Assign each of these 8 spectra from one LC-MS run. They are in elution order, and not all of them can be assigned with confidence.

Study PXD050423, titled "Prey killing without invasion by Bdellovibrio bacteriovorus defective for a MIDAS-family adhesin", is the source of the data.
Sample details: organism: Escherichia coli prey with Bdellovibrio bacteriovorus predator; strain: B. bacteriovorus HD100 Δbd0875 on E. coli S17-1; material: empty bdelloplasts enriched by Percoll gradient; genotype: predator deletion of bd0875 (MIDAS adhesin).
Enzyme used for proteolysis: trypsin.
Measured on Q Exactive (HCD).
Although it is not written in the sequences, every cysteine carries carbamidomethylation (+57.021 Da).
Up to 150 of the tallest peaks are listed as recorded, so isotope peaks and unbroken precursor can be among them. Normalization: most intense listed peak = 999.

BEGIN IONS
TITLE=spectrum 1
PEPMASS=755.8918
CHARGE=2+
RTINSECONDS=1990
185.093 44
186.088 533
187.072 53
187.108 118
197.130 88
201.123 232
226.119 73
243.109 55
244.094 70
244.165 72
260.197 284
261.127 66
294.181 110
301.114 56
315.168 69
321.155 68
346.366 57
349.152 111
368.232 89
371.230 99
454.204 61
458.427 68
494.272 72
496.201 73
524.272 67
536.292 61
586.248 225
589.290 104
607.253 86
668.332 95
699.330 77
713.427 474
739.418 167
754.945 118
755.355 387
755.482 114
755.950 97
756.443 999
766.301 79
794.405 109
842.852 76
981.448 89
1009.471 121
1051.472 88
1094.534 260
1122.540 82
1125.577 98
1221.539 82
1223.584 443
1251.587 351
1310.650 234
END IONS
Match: SINAEVTNSAIELK with a sodium ion in place of a proton (+21.982 Da) (unlocalised) [40%]
Peak identities: 201.123: b2, 260.197: y2, 315.168: b3, 371.230: y3-H2O, 1122.540: b11, 1125.577: y10, 1223.584: a12, 1251.587: b12, 1310.650: y12

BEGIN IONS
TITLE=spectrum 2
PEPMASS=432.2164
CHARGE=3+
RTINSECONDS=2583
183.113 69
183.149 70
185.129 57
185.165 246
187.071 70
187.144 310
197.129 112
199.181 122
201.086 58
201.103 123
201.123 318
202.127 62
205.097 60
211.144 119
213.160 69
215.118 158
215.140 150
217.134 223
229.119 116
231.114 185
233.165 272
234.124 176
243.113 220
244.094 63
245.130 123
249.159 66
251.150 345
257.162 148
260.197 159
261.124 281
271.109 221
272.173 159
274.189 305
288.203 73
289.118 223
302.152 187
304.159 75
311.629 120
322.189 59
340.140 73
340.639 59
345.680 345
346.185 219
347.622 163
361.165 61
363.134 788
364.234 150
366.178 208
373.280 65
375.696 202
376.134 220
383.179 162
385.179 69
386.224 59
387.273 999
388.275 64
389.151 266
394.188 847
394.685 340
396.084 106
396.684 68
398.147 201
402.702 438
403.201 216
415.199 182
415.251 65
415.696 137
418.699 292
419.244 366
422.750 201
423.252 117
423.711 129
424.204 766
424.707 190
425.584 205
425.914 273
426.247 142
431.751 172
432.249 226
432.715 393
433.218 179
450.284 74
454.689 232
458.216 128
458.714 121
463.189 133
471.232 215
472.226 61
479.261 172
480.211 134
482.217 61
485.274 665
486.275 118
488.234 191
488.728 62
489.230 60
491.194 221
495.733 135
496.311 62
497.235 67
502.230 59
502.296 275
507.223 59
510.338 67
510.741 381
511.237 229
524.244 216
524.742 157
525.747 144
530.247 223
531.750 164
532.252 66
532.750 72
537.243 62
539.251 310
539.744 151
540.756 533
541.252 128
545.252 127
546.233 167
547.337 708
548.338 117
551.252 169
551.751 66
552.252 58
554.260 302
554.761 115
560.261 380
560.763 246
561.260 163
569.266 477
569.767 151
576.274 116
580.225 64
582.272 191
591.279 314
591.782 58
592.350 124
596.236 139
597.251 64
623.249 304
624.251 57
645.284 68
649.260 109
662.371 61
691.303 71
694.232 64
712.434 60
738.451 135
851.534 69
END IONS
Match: no peptide assigned

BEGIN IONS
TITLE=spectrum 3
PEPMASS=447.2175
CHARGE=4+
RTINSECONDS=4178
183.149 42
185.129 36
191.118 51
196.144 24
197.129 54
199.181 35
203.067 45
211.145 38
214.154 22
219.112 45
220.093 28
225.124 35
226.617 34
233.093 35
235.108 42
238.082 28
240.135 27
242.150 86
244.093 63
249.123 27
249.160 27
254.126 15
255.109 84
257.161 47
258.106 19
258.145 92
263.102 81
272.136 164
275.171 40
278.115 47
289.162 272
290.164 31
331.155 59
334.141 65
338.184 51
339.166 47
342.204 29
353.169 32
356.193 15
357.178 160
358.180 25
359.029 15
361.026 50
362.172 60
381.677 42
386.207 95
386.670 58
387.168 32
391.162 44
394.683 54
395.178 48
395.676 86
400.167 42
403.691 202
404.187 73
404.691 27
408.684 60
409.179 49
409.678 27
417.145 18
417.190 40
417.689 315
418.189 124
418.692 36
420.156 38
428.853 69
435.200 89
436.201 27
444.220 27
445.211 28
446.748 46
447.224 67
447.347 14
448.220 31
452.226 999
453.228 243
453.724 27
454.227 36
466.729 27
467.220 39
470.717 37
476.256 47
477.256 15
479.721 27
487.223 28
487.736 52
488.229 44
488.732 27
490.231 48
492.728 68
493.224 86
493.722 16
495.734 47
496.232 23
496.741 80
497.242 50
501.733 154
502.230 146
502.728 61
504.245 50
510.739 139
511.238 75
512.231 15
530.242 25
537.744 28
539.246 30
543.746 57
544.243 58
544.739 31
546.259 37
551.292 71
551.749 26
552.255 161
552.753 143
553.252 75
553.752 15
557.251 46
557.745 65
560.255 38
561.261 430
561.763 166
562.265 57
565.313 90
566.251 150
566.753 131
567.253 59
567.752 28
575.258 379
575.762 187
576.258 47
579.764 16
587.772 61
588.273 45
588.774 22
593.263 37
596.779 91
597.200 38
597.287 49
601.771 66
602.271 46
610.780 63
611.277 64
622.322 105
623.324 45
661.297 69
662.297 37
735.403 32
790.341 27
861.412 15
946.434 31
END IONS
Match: unassigned

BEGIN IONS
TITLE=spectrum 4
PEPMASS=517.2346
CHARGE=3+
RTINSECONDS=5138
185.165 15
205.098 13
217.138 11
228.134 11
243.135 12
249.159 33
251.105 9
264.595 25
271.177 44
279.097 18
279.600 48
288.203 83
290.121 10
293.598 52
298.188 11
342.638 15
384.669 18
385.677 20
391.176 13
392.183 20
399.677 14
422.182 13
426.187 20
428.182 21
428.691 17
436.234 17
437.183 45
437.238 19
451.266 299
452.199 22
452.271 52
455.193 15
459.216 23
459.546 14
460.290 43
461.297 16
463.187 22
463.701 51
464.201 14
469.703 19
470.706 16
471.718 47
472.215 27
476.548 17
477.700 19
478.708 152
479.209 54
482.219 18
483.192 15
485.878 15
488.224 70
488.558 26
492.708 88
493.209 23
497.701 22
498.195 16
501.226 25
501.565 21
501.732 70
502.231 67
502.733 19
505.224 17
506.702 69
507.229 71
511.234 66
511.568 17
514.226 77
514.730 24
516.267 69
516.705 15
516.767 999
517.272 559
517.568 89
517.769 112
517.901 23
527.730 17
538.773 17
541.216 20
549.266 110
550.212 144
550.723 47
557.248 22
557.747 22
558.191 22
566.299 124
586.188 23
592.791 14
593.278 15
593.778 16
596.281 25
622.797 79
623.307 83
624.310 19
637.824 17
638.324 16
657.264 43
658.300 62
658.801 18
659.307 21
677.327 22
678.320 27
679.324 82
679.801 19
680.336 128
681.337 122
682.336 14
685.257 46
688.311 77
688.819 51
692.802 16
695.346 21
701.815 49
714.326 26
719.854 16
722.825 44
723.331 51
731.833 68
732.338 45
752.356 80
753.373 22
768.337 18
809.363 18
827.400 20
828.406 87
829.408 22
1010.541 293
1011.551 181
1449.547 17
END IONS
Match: SSMLEVLGEDYIR with a calcium ion in place of two protons (+37.947 Da) (unlocalised) [90%]
Peak identities: 271.177: y2-NH3, 288.203: y2, 392.183: int. DYI, 451.266: y3, 452.271: y3 M+1, 459.216: y11³⁺, 459.546: y11³⁺ M+1, 488.224: y12³⁺, 488.558: y12³⁺ M+1, 511.234: parent-H2O³⁺, 511.568: parent-H2O³⁺ M+1, 549.266: y4-NH3, 557.248: y9-H2O²⁺, 557.747: y9-NH3²⁺, 558.191: a5, 566.299: y4, 586.188: b5, 622.797: y10²⁺, 657.264: a6, 677.327: y5-H2O, 678.320: y5-NH3, 679.801: y11-NH3²⁺, 685.257: b6, 688.311: y11²⁺, 688.819: y11²⁺ M+1, 695.346: y5, 722.825: y12-H2O²⁺, 723.331: y12-NH3²⁺, 731.833: y12²⁺, 732.338: y12²⁺ M+1, 752.356: y6

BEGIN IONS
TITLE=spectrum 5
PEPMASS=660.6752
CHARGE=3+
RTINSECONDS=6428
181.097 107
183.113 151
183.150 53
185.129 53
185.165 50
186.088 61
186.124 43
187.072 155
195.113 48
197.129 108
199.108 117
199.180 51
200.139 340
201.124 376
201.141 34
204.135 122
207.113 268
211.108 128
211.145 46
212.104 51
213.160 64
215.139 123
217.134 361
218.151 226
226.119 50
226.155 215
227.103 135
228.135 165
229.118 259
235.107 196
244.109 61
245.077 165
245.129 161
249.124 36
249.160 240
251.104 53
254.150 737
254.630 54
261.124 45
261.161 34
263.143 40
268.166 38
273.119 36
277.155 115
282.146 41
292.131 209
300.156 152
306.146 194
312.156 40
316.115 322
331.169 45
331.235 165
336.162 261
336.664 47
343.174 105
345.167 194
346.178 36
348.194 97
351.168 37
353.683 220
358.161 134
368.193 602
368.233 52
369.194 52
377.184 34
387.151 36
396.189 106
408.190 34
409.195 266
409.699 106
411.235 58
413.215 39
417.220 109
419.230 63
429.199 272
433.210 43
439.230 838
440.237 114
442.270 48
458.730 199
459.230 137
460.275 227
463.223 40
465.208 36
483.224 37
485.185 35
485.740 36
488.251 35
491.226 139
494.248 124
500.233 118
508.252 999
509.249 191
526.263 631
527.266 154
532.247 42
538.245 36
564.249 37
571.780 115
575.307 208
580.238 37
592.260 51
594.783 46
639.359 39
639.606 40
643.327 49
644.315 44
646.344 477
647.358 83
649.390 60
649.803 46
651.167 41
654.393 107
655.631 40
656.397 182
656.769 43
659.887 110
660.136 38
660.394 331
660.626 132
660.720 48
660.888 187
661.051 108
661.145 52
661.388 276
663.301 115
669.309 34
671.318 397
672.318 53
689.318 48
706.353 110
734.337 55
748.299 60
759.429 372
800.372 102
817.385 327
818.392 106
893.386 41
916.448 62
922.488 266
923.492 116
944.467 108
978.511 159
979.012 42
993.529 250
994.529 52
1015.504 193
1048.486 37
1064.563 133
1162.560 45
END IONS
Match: [+26.0157]-VQNASYQVAAYLADEIAK [90%]
Peak identities: 185.129: int. LA, 186.088: int. NA, 187.072: int. AD, 200.139: y2-H2O, 201.124: y2-NH3, 201.141: y2-H2O M+1, 207.113: int. AY-CO, 218.151: y2, 226.155: a2, 228.135: int. QV, 235.107: int. AY, 245.077: int. DE, 249.160: int. YL-CO, 251.104: int. SY, 254.150: b2, 273.119: int. NAS, 277.155: int. YL, 292.131: int. YQ, 300.156: int. LAD, 306.146: int. AAY, 316.115: int. ADE, 331.235: y3, 348.194: int. AYL, 351.168: b3-NH3, 358.161: int. DEI, 368.193: b3, 369.194: b3 M+1, 411.235: a4, 419.230: int. AAYL, 429.199: int. LADE, 439.230: b4, 440.237: b4 M+1, 442.270: y4-H2O, 460.275: y4, 463.223: int. YLAD, 508.252: b5-H2O, 526.263: b5, 527.266: b5 M+1, 575.307: y5, 646.344: y6, 671.318: b6-H2O, 672.318: b6-H2O M+1, 689.318: b6, 759.429: y7, 817.385: b7, 818.392: b7 M+1, 916.448: b8, 922.488: y8, 923.492: y8 M+1, 993.529: y9, 994.529: y9 M+1, 1064.563: y10

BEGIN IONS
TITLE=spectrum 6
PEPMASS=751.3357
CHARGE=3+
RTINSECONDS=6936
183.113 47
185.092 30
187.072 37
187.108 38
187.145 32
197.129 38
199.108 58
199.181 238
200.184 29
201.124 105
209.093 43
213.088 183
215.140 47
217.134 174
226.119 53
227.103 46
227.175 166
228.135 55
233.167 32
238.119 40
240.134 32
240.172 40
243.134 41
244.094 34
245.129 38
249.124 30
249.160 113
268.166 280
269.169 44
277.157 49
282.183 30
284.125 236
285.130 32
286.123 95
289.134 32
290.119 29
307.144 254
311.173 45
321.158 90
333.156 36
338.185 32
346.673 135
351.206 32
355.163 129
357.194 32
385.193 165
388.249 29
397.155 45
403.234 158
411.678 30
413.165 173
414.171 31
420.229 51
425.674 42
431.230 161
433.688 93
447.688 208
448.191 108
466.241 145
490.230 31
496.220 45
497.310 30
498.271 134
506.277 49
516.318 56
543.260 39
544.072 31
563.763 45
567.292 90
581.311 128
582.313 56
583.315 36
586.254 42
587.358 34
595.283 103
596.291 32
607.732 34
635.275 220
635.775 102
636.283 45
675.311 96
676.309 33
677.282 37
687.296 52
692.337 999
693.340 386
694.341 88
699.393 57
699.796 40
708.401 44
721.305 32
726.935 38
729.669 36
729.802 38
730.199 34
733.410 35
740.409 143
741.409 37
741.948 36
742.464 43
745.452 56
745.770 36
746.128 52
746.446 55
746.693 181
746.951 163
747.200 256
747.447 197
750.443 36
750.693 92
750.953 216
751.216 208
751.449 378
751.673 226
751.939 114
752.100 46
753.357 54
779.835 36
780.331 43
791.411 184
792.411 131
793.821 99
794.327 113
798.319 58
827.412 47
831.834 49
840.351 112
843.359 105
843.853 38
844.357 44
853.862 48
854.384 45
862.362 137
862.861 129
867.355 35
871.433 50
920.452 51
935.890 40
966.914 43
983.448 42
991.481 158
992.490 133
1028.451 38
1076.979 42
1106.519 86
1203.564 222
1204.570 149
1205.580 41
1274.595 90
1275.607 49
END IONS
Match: VGAGPFPTELFDETGEFLCK and a calcium ion in place of two protons (+37.947 Da), position not fixed by the fragments [40%]
Peak identities: 228.135: b3, 289.134: y2-H2O, 290.119: y2-NH3, 307.144: y2, 420.229: y3, 567.292: y4, 753.357: y6, 853.862: y14-NH3²⁺, 862.362: y14²⁺, 862.861: y14²⁺ M+1, 935.890: y15²⁺, 983.448: y8, 1076.979: y19²⁺

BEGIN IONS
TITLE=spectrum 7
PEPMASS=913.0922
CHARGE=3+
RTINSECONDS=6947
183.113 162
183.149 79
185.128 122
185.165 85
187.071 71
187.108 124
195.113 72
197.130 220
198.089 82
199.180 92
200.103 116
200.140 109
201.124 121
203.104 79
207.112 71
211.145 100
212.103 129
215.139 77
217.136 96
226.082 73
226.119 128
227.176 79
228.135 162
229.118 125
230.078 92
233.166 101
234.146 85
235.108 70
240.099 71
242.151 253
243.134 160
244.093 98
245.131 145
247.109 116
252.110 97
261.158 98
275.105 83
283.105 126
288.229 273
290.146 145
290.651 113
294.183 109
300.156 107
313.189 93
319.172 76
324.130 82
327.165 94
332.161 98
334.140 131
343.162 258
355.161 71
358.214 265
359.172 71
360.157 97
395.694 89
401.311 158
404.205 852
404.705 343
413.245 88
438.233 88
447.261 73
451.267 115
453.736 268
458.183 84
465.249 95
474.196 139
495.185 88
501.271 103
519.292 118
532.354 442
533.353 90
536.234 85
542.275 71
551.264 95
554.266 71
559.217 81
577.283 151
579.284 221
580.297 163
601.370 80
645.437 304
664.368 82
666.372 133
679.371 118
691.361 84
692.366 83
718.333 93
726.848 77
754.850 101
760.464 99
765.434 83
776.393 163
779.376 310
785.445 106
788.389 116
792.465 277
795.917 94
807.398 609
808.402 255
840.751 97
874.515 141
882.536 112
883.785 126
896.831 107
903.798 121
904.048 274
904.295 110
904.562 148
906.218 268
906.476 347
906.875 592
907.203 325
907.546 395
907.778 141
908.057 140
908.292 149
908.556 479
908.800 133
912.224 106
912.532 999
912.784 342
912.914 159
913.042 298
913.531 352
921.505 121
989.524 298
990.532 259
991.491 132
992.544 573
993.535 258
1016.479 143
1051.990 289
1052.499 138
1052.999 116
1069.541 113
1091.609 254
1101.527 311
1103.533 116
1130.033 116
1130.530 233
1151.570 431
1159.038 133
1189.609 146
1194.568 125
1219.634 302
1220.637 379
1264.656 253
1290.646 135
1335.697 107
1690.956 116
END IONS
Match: TTFADVAGCDEAKEEVAELVEYLR plus a sodium ion in place of a proton (+21.982 Da), site not determined [90%]
Peak identities: 203.104: b2, 332.161: b3-H2O, 451.267: y3, 536.234: b5, 679.371: y5, 792.465: y6, 921.505: y7, 992.544: y8, 1016.479: y17²⁺, 1051.990: y18²⁺, 1052.499: y18²⁺ M+1, 1052.999: y18²⁺ M+2, 1091.609: y9, 1101.527: y19²⁺, 1159.038: y20²⁺, 1194.568: y21²⁺, 1220.637: y10

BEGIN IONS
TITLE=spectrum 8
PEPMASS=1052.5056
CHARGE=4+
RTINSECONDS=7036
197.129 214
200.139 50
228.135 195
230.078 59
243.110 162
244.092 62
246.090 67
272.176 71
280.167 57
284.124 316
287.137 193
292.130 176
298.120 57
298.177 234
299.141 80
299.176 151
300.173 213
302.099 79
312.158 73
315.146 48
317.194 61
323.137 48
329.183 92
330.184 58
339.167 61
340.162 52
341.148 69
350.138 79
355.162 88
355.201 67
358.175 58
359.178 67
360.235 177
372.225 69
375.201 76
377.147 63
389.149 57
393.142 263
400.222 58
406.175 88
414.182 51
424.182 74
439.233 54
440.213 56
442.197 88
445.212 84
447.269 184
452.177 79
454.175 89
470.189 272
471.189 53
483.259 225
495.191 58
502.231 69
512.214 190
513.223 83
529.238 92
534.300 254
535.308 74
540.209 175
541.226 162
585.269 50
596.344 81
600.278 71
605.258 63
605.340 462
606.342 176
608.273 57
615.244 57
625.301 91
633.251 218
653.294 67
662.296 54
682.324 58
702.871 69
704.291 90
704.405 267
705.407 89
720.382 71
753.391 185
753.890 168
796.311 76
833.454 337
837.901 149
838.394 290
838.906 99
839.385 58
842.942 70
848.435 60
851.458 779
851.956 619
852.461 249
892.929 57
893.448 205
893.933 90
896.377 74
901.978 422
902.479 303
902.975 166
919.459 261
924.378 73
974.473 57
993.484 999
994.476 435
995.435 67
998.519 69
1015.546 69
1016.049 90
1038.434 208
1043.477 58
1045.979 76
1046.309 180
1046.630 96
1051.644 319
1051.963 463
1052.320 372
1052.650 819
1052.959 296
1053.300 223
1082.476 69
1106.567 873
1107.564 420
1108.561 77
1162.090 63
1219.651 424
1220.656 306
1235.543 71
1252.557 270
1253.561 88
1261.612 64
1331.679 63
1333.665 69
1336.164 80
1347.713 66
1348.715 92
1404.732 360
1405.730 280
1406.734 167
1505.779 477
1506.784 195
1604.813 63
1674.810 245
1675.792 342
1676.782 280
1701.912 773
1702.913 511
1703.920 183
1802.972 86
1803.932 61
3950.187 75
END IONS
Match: YDNFIGGEWVAPADGEYYQNLTPVTGQLLCEVASSGKR as its M+2 isotope [80%]; or YDNFIGGEWVAPADGEYYQ[+0.9840]NLTPVTGQLLCEVASSGKR as its M+1 isotope [15%]
Deamidation and a 13C precursor both add about 1 Da.
Peak identities (top candidate): 197.129: int. PV, 200.139: int. NL-CO, 228.135: int. NL, 230.078: int. DN, 243.110: int. QN, 244.092: int. GGE, 280.167: int. TPV-H2O, 284.124: int. PAD, 287.137: int. TGQ, 292.130: int. YQ, 298.177: int. TPV, 302.099: int. DGE, 329.183: int. NLT, 341.148: int. PADG, 350.138: int. GEY, 355.162: int. APAD, 355.201: int. PVTG, 360.235: y3, 375.201: int. NFI, 377.147: int. DNF, 389.149: int. CEV, 393.142: b3, 400.222: int. TGQL, 406.175: int. YQN, 447.269: y4, 470.189: int. PADGE, 471.189: int. PADGE M+1, 483.259: int. PVTGQ, 502.231: int. LCEV, 512.214: a4, 534.300: y5, 535.308: y5 M+1, 540.209: b4, 596.344: int. PVTGQL, 605.340: y6, 606.342: y6 M+1, 625.301: a5, 633.251: int. PADGEY, 653.294: b5, 702.871: y13²⁺, 704.405: y7, 705.407: y7 M+1, 753.391: y14²⁺, 753.890: y14²⁺ M+1, 833.454: y8, 842.942: y16-NH3²⁺, 851.458: y16²⁺, 851.956: y16²⁺ M+1, 852.461: y16²⁺ M+2, 896.377: b8, 901.978: y17²⁺, 902.479: y17²⁺ M+1, 902.975: y17²⁺ M+2, 993.484: y9, 1015.546: y19²⁺, 1016.049: y19²⁺ M+1, 1082.476: b9, 1106.567: y10, 1107.564: y10 M+1, 1108.561: y10 M+2, 1219.651: y11, 1220.656: y11 M+1, 1235.543: b11-NH3, 1252.557: b11, 1253.561: b11 M+1, 1347.713: y12, 1348.715: y12 M+1, 1404.732: y13, 1405.730: y13 M+1, 1406.734: y13 M+2, 1505.779: y14, 1506.784: y14 M+1, 1701.912: y16, 1702.913: y16 M+1, 1703.920: y16 M+2, 1802.972: y17